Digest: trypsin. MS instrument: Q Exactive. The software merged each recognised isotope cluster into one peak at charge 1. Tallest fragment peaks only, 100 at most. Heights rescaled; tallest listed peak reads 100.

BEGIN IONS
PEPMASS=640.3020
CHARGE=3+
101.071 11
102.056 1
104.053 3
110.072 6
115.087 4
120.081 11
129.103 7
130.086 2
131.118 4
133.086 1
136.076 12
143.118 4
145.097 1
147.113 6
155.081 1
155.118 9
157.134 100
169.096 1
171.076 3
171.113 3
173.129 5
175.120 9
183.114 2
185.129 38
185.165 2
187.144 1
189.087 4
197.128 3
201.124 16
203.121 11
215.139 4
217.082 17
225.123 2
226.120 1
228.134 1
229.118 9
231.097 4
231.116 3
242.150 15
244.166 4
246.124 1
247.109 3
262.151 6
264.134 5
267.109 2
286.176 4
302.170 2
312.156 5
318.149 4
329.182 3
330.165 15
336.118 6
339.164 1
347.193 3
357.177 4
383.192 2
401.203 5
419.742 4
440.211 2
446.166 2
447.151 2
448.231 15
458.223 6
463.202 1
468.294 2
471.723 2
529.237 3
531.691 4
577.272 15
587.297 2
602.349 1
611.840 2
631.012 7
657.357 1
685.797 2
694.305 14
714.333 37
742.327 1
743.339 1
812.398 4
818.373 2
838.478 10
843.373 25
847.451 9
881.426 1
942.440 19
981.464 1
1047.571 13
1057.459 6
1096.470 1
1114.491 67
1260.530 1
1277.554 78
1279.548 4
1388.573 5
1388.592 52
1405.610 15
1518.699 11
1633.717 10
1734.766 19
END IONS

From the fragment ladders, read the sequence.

The precursor at m/z 640.3020, charge 3+, has a neutral mass of 1917.884 Da.

The y ladder begins at 19.018 (water plus a proton) and is read from the C-terminus:
y1 175.120: +156.102 = R
y2 262.151: +87.031 = S
y3 448.231: +186.080 = W
y4 577.272: +129.041 = E
y5 714.333: +137.061 = H
y6 843.373: +129.040 = E
y7 942.440: +99.067 = V
y8 1057.459: +115.019 = D
y9 1114.491: +57.032 = G
y10 1277.554: +163.063 = Y
y11 1405.610: +128.056 = Q
y12 1518.699: +113.089 = L/I
y13 1633.717: +115.018 = D
y14 1734.766: +101.049 = T
Between the last y ion and the whole peptide (MH+): 184.13 = a gap, perhaps A + L/I

b ladder as read from the N-terminus, with a proton (1.007) as the base:
b2 185.129: +184.122 = a gap, perhaps A + L/I
b3 286.176: +101.047 = T
b4 401.203: +115.027 = D

Together the steps give [184.122]TDLQYGDVEHEWSR, with each open stretch written as its mass. L = Leu or Ile.

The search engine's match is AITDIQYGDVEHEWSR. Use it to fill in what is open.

AI weighs 184.121, for the gap of 184.122.
Total: 1917.886 Da calculated, 1917.884 Da from the precursor.

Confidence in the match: 99%
Peak assignments: imm Q (101.071) | imm E (102.056) | imm H (110.072) | imm Y (136.076) | a2 (157.134) | y1 (175.120) | b2 (185.129) | IT-CO internal (187.144) | TD-CO internal (189.087) | IT-H2O internal (197.128) | DI-CO internal (201.124) | IT internal (215.139) | TD internal (217.082) | DI internal (229.118) | IQ internal (242.150) | y2 (262.151) | EH internal (267.109) | b3 (286.176) | ITD-H2O internal (312.156) | ITD internal (330.165) | YGD internal (336.118) | DIQ internal (357.177) | b4-H2O (383.192) | b4 (401.203) | y3 (448.231) | TDIQ internal (458.223) | y7 2+ (471.723) | y8 2+ (529.237) | y4 (577.272) | y11-H2O 2+ (694.305) | y5 (714.333) | y6 (843.373) | y7 (942.440) | y8 (1057.459) | y9-H2O (1096.470) | y9 (1114.491) | y10-NH3 (1260.530) | y10 (1277.554) | y11-NH3 (1388.592) | y11 (1405.610) | y12 (1518.699) | y13 (1633.717) | y14 (1734.766)